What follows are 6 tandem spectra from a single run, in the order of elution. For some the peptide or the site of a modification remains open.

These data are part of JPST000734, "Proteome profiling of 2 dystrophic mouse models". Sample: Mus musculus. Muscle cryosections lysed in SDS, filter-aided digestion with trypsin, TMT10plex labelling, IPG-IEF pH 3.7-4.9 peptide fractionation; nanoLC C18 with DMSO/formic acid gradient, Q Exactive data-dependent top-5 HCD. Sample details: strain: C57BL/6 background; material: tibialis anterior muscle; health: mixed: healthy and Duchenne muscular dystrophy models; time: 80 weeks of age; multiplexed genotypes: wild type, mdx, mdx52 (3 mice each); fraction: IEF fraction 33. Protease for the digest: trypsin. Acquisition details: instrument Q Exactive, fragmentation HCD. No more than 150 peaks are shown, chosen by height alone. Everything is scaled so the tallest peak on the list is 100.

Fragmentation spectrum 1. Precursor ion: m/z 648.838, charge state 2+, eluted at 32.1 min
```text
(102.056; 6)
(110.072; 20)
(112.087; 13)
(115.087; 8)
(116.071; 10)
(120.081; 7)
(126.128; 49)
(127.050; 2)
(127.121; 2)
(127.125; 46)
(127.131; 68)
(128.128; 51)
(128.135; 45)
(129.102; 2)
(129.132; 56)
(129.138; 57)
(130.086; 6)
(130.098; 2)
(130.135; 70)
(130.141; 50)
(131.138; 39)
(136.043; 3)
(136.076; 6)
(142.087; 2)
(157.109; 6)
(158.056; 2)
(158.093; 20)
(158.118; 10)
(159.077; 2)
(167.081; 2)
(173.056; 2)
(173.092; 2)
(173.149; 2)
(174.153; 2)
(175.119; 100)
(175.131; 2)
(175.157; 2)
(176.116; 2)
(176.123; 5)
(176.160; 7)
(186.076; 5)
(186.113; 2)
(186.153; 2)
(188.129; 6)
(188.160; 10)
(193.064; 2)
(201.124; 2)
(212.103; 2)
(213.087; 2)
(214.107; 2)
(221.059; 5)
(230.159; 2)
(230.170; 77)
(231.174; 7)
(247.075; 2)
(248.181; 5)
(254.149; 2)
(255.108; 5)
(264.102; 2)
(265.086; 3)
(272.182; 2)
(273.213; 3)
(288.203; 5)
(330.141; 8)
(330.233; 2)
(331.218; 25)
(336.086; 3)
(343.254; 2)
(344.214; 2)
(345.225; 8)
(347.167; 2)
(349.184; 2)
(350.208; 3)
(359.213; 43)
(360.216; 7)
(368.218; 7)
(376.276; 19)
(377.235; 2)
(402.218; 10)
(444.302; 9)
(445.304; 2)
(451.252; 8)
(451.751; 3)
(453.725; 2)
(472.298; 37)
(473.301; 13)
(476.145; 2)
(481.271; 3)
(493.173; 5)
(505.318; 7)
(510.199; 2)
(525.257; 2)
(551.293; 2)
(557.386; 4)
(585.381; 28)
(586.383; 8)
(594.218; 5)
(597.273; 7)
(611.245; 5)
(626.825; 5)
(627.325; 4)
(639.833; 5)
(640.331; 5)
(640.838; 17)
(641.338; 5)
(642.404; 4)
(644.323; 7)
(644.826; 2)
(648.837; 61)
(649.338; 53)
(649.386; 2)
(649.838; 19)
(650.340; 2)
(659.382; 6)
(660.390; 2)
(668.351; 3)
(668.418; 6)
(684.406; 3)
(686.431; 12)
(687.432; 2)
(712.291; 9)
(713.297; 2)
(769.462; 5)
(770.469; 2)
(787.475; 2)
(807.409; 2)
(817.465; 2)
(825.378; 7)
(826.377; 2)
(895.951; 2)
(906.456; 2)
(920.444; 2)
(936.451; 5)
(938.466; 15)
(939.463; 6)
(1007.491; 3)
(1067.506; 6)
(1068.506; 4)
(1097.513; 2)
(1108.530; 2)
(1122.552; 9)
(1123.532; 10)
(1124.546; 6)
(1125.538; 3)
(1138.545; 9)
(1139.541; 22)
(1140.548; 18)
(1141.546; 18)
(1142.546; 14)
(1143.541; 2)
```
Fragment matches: imm(E) 102.056, imm(R-NH3) 112.087, reporter 126.128, reporter 127.121, reporter 127.125, reporter 127.131, reporter 128.128, reporter 128.135, reporter 129.132, reporter 129.138, reporter 130.135, reporter 130.141, reporter 131.138, y1-H2O 157.109, y1-NH3 158.093, int GD 173.056, y1 175.119, int M(diox)G-CO 193.064, int M(diox)G 221.059, cleaved tag 230.170, cleaved tag M+1 231.174, int TM(diox)-H2O 247.075, int TM(diox) 265.086, y3-NH3 330.141, a1 331.218, int M(diox)GD 336.086, y3 347.167, b1 359.213, b1 M+1 360.216, a2 444.302, a2 M+1 445.304, b2 472.298, b2 M+1 473.301, y4-NH3 493.173, y4 510.199, a3 557.386, b3 585.381, b3 M+1 586.383, y5-NH3 594.218, y5 611.245, prec-H2O++ 639.833, prec-H2O++ M+1 640.331, prec++ 648.837, prec++ M+1 649.338, prec++ M+2 649.838, prec++ M+3 650.340, b4-H2O 668.418, b4 686.431, b4 M+1 687.432, y6 712.291, y6 M+1 713.297, b5-H2O 769.462, b5-H2O M+1 770.469, b5 787.475, y7 825.378, y7 M+1 826.377, y8-H2O 920.444, y8 938.466, y8 M+1 939.463, b8 1122.552
Plausible peptides: {"(tmt)-ELLTTM(diox)GDR": "90%"}
Modifications: a TMT 6/10/11-plex tag on the N-terminus and dioxidation on M6
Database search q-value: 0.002
Order not shown by the fragments: G7-D8

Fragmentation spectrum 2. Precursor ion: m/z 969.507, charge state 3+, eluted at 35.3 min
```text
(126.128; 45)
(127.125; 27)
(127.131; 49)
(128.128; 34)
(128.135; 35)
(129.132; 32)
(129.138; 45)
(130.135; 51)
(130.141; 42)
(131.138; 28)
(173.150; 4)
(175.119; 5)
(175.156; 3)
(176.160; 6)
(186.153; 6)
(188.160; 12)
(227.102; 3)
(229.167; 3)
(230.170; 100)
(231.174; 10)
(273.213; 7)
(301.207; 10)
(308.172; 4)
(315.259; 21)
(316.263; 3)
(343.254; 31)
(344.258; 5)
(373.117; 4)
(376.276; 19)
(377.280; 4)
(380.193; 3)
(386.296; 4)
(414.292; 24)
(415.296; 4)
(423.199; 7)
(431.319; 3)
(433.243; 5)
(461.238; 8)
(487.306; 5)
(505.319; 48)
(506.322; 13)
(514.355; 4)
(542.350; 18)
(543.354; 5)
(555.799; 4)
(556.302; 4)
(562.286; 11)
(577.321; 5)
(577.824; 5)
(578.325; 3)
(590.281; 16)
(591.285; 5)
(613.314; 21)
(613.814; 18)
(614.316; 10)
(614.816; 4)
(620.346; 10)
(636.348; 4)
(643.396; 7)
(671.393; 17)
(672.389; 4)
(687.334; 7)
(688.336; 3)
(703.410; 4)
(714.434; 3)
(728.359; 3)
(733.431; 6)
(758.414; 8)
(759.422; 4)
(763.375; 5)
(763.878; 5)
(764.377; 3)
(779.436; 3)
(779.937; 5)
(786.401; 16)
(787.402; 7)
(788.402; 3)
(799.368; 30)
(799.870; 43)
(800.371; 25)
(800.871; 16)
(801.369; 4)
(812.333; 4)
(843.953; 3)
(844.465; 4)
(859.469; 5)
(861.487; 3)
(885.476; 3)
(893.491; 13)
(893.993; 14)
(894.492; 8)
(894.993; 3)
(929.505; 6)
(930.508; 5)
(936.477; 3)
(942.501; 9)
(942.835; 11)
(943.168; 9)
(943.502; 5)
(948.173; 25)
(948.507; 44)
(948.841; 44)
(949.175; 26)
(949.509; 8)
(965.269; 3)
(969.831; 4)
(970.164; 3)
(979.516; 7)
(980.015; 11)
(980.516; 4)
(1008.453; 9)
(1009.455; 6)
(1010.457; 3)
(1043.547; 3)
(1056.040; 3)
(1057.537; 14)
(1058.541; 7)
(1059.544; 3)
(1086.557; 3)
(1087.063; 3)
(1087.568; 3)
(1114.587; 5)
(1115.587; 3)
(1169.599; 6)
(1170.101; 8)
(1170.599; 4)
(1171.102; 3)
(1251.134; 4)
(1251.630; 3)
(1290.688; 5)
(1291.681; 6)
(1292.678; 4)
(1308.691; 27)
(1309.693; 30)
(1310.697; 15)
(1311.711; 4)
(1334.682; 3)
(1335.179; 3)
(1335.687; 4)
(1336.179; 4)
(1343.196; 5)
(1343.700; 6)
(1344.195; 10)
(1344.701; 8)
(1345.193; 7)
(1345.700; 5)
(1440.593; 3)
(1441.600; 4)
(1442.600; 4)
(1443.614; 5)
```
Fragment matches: reporter 126.128, reporter 127.125, reporter 127.131, reporter 128.128, reporter 128.135, reporter 129.132, reporter 129.138, reporter 130.135, reporter 130.141, reporter 131.138, cleaved tag 230.170, cleaved tag M+1 231.174, a1 315.259, a1 M+1 316.263, b1 343.254, b1 M+1 344.258, y1 376.276, y1 M+1 377.280, a2 386.296, b2 414.292, b2 M+1 415.296, y2-H2O 487.306, y2 505.319, y2 M+1 506.322, a3 514.355, b3 542.350, b3 M+1 543.354, y3 620.346, a4 643.396, b4 671.393, y4 733.431, y9++ 779.436, y10++ 843.953, y5-NH3 844.465, b6 859.469, y5 861.487, y11++ 893.491, y11++ M+1 893.993, y11++ M+2 894.492, y11++ M+3 894.993, y12-NH3++ 942.501, prec-CH4SO+++ 948.173, prec-CH4SO+++ M+1 948.507, prec-CH4SO+++ M+2 948.841, prec-CH4SO+++ M+3 949.175, b8-CH4SO 1057.537, b8-CH4SO M+1 1058.541, b8-CH4SO M+2 1059.544
Plausible peptides: {"(tmt)-LAQESTM(ox)DVEND(-h2o)K(tmt)QQLDEK(tmt)": "80%"}

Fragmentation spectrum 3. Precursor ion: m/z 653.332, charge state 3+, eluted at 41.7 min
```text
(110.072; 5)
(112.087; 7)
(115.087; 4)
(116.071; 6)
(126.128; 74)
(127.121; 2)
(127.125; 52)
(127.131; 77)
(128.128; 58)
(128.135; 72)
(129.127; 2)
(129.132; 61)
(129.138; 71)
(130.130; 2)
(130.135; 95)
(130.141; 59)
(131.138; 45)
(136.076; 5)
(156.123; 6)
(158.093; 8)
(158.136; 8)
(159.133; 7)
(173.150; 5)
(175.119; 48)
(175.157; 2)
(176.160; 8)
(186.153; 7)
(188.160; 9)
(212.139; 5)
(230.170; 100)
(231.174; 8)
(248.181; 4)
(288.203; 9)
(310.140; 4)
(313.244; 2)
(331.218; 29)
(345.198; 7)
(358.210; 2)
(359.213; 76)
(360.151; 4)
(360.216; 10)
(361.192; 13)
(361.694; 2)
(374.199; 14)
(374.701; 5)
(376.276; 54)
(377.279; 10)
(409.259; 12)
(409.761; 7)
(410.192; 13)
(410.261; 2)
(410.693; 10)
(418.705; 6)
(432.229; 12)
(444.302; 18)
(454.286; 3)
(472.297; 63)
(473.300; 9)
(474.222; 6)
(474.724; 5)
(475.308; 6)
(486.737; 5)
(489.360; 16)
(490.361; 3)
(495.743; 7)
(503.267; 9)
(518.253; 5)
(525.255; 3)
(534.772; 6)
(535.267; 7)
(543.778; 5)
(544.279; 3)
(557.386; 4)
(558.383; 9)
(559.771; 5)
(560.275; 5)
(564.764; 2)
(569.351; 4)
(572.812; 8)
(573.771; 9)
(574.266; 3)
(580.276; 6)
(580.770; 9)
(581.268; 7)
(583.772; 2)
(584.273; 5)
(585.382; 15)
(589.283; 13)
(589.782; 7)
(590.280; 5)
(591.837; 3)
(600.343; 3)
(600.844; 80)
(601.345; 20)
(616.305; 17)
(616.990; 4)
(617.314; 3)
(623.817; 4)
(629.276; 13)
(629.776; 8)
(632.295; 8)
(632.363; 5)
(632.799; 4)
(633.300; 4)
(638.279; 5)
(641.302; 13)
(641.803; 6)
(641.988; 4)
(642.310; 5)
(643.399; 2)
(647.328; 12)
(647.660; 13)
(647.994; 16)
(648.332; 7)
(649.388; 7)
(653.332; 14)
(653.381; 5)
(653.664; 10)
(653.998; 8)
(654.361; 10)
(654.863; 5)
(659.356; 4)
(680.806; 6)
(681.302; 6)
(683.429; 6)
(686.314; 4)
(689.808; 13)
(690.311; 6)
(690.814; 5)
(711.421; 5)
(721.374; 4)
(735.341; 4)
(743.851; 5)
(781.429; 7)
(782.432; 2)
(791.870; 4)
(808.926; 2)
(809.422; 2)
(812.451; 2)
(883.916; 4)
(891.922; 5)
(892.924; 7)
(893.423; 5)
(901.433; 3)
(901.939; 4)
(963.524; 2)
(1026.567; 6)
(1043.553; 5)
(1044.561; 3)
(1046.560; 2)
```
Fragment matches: no ion series assigned
Plausible peptides: unassigned

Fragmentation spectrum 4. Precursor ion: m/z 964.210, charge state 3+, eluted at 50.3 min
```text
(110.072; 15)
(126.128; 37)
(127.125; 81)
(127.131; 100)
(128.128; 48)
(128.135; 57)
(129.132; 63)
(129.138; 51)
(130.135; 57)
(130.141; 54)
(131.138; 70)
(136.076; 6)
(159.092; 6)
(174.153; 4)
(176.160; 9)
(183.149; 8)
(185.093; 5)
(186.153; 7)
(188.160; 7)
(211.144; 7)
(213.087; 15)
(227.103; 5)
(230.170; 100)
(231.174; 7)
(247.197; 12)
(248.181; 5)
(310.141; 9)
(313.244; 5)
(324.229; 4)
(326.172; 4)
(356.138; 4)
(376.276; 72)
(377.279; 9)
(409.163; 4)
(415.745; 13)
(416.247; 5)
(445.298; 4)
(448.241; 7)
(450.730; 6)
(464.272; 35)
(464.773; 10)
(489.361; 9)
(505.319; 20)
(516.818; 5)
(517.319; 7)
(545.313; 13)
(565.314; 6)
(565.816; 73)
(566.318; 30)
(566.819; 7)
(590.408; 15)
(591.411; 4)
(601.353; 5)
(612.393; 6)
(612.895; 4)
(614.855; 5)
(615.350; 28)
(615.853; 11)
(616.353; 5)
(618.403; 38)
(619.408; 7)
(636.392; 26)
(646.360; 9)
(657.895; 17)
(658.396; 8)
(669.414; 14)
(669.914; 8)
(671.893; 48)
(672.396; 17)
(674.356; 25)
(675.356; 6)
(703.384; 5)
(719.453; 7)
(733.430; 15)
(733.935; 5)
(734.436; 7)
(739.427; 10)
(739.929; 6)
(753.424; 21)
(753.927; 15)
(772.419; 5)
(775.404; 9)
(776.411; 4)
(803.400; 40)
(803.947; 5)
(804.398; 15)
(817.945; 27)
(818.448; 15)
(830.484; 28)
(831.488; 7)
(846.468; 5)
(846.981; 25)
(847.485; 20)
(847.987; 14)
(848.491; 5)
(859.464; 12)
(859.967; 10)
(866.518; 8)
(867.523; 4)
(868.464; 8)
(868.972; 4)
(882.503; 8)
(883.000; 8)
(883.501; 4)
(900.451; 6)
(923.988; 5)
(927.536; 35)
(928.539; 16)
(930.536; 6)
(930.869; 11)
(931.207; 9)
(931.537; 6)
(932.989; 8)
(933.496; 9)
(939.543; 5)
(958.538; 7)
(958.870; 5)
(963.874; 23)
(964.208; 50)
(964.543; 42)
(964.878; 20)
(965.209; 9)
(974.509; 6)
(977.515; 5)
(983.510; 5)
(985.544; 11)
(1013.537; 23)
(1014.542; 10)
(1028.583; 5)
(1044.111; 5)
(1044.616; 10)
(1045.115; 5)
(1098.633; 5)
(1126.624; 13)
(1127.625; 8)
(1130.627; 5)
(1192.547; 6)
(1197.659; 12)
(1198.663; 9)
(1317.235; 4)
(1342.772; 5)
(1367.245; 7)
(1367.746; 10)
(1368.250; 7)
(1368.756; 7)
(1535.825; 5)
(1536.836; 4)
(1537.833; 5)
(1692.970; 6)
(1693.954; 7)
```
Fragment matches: reporter 126.128, reporter 127.125, reporter 127.131, reporter 128.128, reporter 128.135, reporter 129.132, reporter 129.138, reporter 130.135, reporter 130.141, reporter 131.138, cleaved tag 230.170, cleaved tag M+1 231.174, int PLL 324.229, y1 376.276, y1 M+1 377.279, b5++ 450.730, y2 489.361, a2 517.319, b2 545.313, y3 590.408, y3 M+1 591.411, int ENK(tmt) 601.353, y6++ 612.393, y6++ M+1 612.895, a3 646.360, y7++ 669.414, y7++ M+1 669.914, b3 674.356, b3 M+1 675.356, y4 719.453, y15+++ 739.427, a4 775.404, a4 M+1 776.411, b4 803.400, b4 M+1 804.398, y10++ 846.981, y10++ M+1 847.485, y10++ M+2 847.987, y10++ M+3 848.491, y5 866.518, y5 M+1 867.523, y11++ 882.503, y11++ M+1 883.000, y11++ M+2 883.501, b5 900.451, y12-NH3++ 930.536, prec+++ 963.874, prec+++ M+1 964.208, prec+++ M+2 964.543, prec+++ M+3 964.878, a6 985.544, b6 1013.537, b6 M+1 1014.542, y14++ 1044.111, y14++ M+1 1044.616, y14++ M+2 1045.115, a7 1098.633, b7 1126.624, b7 M+1 1127.625, b8 1197.659, b8 M+1 1198.663, y10 1692.970
Plausible peptides: {"(tmt)-SK(succ)EEPLLAPEENK(tmt)FETLK(tmt) isolated at M+1": "90%"}
Modifications: a TMT 6/10/11-plex tag on the N-terminus, succinylation on K2, a TMT 6/10/11-plex tag on K13 and a TMT 6/10/11-plex tag on K18
Order not shown by the fragments: S1-K2, P9-E11

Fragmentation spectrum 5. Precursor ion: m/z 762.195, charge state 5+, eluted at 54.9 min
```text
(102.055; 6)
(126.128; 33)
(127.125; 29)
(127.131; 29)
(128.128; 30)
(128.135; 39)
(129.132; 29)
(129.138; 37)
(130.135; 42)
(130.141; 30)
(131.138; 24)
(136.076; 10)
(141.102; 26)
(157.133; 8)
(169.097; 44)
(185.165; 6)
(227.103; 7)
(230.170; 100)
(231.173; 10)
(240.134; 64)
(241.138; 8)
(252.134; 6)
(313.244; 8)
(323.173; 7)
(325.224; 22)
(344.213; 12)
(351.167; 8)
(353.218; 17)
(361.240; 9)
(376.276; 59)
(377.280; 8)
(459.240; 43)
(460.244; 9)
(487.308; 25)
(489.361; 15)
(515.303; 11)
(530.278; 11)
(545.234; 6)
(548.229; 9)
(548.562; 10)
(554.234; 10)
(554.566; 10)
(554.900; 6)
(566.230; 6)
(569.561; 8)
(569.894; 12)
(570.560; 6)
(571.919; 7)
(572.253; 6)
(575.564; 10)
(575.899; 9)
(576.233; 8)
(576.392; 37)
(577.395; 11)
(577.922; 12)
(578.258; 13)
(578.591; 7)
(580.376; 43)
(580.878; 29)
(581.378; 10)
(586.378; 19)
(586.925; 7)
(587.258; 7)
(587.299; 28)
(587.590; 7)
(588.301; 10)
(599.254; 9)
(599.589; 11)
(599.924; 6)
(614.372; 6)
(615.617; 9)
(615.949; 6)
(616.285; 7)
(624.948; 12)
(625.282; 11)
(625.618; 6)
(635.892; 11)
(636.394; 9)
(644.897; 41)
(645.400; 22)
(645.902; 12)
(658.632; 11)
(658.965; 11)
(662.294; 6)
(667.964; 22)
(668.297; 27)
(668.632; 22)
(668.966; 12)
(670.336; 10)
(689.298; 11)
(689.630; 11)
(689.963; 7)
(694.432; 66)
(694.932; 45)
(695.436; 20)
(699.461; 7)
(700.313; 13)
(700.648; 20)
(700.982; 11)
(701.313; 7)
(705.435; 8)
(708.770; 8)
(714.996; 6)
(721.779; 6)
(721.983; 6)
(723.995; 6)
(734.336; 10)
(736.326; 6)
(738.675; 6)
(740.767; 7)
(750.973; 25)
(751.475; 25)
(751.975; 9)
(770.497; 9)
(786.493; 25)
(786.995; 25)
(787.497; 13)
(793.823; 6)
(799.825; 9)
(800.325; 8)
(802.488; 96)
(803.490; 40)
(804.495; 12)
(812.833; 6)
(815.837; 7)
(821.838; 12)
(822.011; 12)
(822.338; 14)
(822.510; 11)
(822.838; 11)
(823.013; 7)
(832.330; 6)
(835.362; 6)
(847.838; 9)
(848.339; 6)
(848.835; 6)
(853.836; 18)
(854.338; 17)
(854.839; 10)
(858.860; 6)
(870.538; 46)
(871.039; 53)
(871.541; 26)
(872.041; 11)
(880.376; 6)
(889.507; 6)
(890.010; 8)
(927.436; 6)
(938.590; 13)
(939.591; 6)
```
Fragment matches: imm(E) 102.055, reporter 126.128, reporter 127.125, reporter 127.131, reporter 128.128, reporter 128.135, reporter 129.132, reporter 129.138, reporter 130.135, reporter 130.141, reporter 131.138, cleaved tag 230.170, cleaved tag M+1 231.173, b1 344.213, y4++ 353.218, y1 376.276, y1 M+1 377.280, b2 459.240, b2 M+1 460.244, y3 576.392, y3 M+1 577.395, b3 587.299, b3 M+1 588.301, y4 705.435
Plausible peptides: {"(tmt)-NDQEVVRSLDK(succ)ENQESLVSLNEGGMETVK(tmt) isolated at M+1": "35%"}

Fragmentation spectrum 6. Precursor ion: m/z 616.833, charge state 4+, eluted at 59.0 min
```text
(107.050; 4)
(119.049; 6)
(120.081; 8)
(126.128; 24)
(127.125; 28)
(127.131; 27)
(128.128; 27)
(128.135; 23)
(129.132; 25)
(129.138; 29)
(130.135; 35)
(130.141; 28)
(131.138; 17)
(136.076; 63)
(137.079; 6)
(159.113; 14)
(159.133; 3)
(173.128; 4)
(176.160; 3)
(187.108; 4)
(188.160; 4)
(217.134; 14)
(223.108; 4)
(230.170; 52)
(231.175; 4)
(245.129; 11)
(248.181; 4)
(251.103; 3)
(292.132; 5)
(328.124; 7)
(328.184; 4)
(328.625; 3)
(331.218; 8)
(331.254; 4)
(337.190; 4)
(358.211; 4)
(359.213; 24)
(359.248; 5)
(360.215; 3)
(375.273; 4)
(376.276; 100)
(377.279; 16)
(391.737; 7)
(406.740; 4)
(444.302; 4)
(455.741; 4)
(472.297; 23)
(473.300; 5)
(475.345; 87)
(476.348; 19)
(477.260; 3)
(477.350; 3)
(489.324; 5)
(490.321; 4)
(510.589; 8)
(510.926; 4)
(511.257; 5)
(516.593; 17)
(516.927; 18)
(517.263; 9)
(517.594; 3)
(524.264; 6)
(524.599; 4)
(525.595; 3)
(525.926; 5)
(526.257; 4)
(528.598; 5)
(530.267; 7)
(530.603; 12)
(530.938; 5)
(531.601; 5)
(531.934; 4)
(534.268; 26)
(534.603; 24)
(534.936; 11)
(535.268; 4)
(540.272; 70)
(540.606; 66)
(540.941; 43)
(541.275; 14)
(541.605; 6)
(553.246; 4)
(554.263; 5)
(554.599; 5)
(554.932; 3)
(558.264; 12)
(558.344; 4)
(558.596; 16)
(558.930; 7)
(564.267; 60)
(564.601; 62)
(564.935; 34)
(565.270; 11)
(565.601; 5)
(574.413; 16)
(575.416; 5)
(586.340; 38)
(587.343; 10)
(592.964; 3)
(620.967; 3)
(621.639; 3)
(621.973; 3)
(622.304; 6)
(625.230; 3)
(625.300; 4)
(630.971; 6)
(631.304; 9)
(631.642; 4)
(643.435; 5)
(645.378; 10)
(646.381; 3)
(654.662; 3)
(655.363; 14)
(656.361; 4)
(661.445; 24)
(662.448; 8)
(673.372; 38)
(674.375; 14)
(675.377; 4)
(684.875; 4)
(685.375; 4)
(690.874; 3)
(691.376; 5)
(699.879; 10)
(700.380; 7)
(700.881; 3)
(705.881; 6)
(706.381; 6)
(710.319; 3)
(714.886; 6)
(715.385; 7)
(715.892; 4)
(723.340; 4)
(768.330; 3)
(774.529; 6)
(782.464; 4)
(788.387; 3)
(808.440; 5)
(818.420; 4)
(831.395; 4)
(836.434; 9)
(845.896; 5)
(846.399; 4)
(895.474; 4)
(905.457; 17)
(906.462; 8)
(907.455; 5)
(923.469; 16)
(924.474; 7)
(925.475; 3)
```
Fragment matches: imm(F) 120.081, reporter 126.128, reporter 127.125, reporter 127.131, reporter 128.128, reporter 128.135, reporter 129.132, reporter 129.138, reporter 130.135, reporter 130.141, reporter 131.138, imm(Y) 136.076, imm(Y) M+1 137.079, int SV-CO 159.113, int SV 187.108, int PF-CO 217.134, int SY-CO 223.108, cleaved tag 230.170, cleaved tag M+1 231.175, int PF 245.129, int SY 251.103, a1 331.218, int IPF 358.211, b1 359.213, y1-NH3 359.248, b1 M+1 360.215, y1 376.276, y1 M+1 377.279, a2 444.302, y6-NH3++ 455.741, b2 472.297, b2 M+1 473.300, y2 475.345, y2 M+1 476.348, y2 M+2 477.350, a3 558.344, y3 574.413, y3 M+1 575.416, b3 586.340, b3 M+1 587.343, y4-H2O 643.435, a4 645.378, a4 M+1 646.381, b4-H2O 655.363, b4-H2O M+1 656.361, y4 661.445, y4 M+1 662.448, b4 673.372, b4 M+1 674.375, b4 M+2 675.377, y11-H2O++ 705.881, y11-H2O++ M+1 706.381, y11++ 714.886, y11++ M+1 715.385, y11++ M+2 715.892, y5 774.529, a5 808.440, b5-H2O 818.420, b5 836.434, a6 895.474, b6-H2O 905.457, b6-H2O M+1 906.462, b6 923.469, b6 M+1 924.474, b6 M+2 925.475
Plausible peptides: {"(tmt)-ELNSYSIPFLGSDISVVK(tmt), carrying a calcium ion in place of two protons (+37.947 Da) at an undetermined site": "90%"}